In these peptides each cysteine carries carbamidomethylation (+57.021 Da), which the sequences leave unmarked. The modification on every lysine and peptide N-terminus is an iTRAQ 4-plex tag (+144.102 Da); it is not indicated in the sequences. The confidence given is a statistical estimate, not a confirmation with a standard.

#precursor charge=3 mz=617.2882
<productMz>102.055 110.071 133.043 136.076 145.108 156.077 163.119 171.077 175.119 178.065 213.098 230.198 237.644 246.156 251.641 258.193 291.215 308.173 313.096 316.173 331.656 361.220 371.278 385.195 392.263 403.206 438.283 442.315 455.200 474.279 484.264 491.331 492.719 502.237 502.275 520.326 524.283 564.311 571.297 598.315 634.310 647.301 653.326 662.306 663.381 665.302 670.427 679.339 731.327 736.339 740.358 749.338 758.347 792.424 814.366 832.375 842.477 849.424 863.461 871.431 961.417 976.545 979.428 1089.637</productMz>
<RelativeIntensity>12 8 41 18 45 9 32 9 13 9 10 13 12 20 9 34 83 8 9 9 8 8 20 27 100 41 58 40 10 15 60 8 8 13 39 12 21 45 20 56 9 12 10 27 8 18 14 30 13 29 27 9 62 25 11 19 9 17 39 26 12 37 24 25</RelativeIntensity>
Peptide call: GNSVCSTELCCFK
Match probability: 99%
PTMs: only the fixed ones
Elemental formula: C70[13C]6H124N20[15N]2O25S3
Precursor error: +0.8 ppm
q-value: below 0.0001
Species: Mus musculus
Annotated peaks: 291.22 -> y1, 438.28 -> y2, 598.32 -> y3, 758.35 -> y4, 871.43 -> y5, 316.17 -> b2, 403.21 -> b3, 502.28 -> b4, 662.31 -> b5, 749.34 -> b6, 979.43 -> b8, 385.20 -> b3-H2O, 484.26 -> b4-H2O, 731.33 -> b6-H2O, 832.38 -> b7-H2O, 961.42 -> b8-H2O, 474.28 -> a4, 634.31 -> a5, 102.06 -> immonium E, 133.04 -> immonium C(cam), 145.11 -> cleaved tag

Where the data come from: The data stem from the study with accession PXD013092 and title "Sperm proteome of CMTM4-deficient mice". This one is from Mus musculus. Sample details: material: sperm; itraq mix: Cmtm4 knockout and wild type. Digestion of the proteins employed trypsin. Instrument: Q Exactive.